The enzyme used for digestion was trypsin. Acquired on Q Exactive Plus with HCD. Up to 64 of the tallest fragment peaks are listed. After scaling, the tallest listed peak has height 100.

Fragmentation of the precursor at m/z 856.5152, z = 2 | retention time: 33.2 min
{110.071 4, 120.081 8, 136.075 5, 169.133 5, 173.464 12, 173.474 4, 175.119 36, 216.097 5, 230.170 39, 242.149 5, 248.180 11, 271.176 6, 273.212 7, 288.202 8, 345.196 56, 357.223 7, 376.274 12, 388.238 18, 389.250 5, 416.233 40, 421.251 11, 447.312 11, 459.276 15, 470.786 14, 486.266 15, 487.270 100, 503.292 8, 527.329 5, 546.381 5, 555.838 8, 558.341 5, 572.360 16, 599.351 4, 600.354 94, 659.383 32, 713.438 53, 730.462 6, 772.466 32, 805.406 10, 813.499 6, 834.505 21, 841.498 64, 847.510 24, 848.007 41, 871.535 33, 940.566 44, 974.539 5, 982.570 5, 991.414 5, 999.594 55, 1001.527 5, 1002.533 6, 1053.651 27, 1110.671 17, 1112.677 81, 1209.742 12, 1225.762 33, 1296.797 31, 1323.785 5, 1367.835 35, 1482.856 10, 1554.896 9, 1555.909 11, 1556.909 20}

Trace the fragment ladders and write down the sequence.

The precursor, m/z 856.5152 with charge state 2+, has neutral mass 1711.016 Da.

y ions read from the C-terminal end; the starting point is water plus a proton (19.018):
y1 175.119: +156.101 = R
y2 288.202: +113.083 = L/I
y3 389.250: +101.048 = T
y4 503.292: +114.042 = N
y? 659.383: +156.091 = a gap that fits R, or G + V (order open)
y? 772.466: +113.083 = L/I
y? 871.535: +99.069 = V
y? 999.594: +128.059 = Q
y? 1112.677: +113.083 = L/I
y? 1225.762: +113.085 = L/I
y? 1296.797: +71.035 = A
y? 1367.835: +71.038 = A
Whole peptide (MH+) minus the last y ion: 344.19 = D with the terminal +229.16

The b series goes from the N-terminus, and its starting value is a proton (1.007):
b1 345.196: +344.189 = D with the terminal +229.16
b2 416.233: +71.037 = A
b3 487.270: +71.037 = A
b4 600.354: +113.084 = L/I
b5 713.438: +113.084 = L/I
b6 841.498: +128.060 = Q
b7 940.566: +99.068 = V
b8 1053.651: +113.085 = L/I
b9 1110.671: +57.020 = G
b10 1209.742: +99.071 = V
b11 1323.785: +114.043 = N
(MH+ - H2O) less the final b ion: 370.23 = a gap that this step does not resolve

Peptide matched to the spectrum: [+229.1629]-DAAILQVLGVNTIR, computed mass 1711.020 Da. Note that the steps do not separate L from I.

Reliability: 0.99
Annotated peaks: 175.119 y1; 216.097 internal NT; 230.170 cleaved tag; 242.149 internal LQ; 271.176 y2-17; 288.202 y2; 345.196 b1; 388.238 a2; 389.250 y3; 416.233 b2; 459.276 a3; 486.266 y4-17; 487.270 b3; 503.292 y4; 572.360 a4; 600.354 b4; 659.383 y6; 713.438 b5; 772.466 y7; 813.499 a6; 841.498 b6; 847.510 prec-18(2+); 848.007 prec-17(2+); 871.535 y8; 940.566 b7; 982.570 y9-17; 999.594 y9; 1053.651 b8; 1110.671 b9; 1112.677 y10; 1209.742 b10; 1225.762 y11; 1296.797 y12; 1323.785 b11; 1367.835 y13